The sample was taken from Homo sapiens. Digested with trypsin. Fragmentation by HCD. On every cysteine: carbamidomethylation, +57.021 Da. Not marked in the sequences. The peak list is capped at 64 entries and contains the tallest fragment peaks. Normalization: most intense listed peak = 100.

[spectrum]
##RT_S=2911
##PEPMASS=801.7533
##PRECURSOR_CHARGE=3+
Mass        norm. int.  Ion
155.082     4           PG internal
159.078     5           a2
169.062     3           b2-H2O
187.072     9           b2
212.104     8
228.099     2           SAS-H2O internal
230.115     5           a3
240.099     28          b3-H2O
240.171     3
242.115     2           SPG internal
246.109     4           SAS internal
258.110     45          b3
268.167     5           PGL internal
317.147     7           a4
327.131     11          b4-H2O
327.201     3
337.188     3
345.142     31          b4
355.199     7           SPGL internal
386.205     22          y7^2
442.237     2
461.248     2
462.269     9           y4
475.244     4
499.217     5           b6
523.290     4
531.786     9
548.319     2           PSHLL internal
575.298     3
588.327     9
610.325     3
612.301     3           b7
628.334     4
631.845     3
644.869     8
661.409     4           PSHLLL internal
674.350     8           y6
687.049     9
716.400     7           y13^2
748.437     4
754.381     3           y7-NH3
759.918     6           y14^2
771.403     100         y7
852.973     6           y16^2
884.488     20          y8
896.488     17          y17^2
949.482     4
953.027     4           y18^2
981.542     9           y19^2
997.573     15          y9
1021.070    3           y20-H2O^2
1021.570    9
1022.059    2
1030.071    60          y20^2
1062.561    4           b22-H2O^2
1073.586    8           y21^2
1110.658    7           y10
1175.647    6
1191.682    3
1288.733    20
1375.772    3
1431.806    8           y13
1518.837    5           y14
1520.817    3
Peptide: [Acetyl]-GSASPGLSSVSPSHLLLPPDTVSR (0.99)
Modifications: acetylation on the N-terminus | Monoisotopic mass: 2402.2442 Da | Precursor mass error: -2.5 ppm | Intensity explained: 80% | Source protein: SAM pointed domain-containing Ets transcription factor (SPDEF, O95238) | Protein positions: 2-25 | Taxon: Homo sapiens | Neutral mass: 2402.238 Da